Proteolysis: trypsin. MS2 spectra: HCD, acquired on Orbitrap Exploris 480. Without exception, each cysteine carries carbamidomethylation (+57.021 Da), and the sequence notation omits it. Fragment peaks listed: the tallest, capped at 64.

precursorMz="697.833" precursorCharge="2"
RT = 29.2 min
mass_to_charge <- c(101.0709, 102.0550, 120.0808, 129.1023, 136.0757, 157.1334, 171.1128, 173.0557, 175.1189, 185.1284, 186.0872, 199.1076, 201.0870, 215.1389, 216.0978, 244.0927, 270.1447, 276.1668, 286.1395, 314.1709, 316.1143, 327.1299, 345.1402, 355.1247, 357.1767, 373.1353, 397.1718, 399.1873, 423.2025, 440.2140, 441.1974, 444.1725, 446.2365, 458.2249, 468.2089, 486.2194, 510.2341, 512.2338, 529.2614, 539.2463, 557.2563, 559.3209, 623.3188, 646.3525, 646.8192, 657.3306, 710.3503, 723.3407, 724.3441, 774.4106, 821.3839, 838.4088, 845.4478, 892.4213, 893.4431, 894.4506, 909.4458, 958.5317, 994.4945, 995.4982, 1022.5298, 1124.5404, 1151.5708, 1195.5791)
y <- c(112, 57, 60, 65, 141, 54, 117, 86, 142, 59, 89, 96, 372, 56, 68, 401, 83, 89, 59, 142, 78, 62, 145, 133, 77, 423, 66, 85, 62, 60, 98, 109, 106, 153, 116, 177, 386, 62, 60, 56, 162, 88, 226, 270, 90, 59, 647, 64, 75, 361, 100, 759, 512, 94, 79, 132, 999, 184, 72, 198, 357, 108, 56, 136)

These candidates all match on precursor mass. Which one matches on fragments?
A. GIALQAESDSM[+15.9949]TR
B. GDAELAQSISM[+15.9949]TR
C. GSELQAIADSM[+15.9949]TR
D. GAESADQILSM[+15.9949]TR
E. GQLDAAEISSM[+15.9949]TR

B, which is GDAELAQSISM[+15.9949]TR. Matching b and y ions: 5 for A, 15 for B, 4 for C, 6 for D and 6 for E.

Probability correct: 0.99
Fragment ions:
- 909.4458: y8
- 838.4088: y7
- 710.3503: y6
- 845.4478: y8-CH4SO
- 373.1353: b4
- 244.0927: b3
- 510.2341: y4
- 201.0870: int AE
- 774.4106: y7-CH4SO
- 1022.5298: y9
- 646.3525: y6-CH4SO
- 623.3188: y5
- 958.5317: y9-CH4SO
- 486.2194: b5
- 557.2563: b6
- 458.2249: a5
- 345.1402: a4
- 314.1709: int AEL
- 175.1189: y1
- 355.1247: b4-H2O
- 468.2089: b5-H2O
- 101.0709: imm. Q
- 446.2365: y4-CH4SO
- 821.3839: y7-NH3
- 892.4213: y8-NH3
- 276.1668: y2
- 559.3209: y5-CH4SO
- 173.0557: b2
- 316.1143: int DAE
- 216.0978: a3
- 423.2025: y3
- 529.2614: a6
- 185.1284: int LA
- 102.0550: imm. E
- 1151.5708: y10
- 539.2463: b6-H2O
- 157.1334: int LA-CO